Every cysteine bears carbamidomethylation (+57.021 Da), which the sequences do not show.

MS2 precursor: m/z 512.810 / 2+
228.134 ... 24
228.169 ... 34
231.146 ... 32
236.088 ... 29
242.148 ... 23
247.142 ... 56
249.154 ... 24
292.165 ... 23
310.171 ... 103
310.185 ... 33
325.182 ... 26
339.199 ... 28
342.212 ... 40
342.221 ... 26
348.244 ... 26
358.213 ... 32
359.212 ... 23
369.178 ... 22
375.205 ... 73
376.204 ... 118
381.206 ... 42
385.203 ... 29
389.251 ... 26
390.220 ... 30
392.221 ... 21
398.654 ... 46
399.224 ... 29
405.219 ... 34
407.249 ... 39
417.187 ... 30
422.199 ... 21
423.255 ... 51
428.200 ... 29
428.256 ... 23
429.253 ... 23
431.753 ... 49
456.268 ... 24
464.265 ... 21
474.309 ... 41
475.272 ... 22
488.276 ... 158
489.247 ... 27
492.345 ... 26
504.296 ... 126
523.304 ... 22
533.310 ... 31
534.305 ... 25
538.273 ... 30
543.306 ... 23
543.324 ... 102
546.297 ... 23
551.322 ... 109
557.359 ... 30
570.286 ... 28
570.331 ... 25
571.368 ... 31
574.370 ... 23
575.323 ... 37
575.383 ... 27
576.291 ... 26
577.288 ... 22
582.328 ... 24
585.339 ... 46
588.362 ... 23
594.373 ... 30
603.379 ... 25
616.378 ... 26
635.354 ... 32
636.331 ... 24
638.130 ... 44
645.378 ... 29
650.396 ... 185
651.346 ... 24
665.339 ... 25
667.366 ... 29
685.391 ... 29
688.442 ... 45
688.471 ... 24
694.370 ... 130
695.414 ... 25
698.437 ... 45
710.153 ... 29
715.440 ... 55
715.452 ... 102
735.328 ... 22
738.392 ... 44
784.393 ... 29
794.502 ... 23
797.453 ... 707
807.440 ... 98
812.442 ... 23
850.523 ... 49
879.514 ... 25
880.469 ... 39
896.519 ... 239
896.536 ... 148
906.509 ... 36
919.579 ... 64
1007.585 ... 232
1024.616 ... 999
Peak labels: 228.169 is b2, 292.165 is y2-18, 310.171 is y2, 358.213 is b3-17, 399.224 is y6^2, 423.255 is y3, 474.309 is b4, 504.296 is parent-17^2, 533.310 is y4-18, 551.322 is y4, 585.339 is b5-17, 650.396 is y5, 698.437 is b6-17, 715.452 is b6, 797.453 is y6, 879.514 is y7-17, 896.519 is y7, 1024.616 is parent
Candidates:
* KVFVQLYK (99%)
Mods: none; Calculated mass: 1023.6117 Da; Bonds covered: 6 of 7; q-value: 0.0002; Neutral mass: 1023.605 Da; Order not fixed by the main ion series: Y7-K8

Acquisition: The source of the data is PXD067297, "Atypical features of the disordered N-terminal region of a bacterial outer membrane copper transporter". The sample material stems from Caulobacter vibrioides NA1000. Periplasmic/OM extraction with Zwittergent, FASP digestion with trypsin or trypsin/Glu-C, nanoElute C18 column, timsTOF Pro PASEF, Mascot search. Recorded for this sample: strain: NA1000; medium: PYE. Digest: trypsin. Recorded on timsTOF Pro.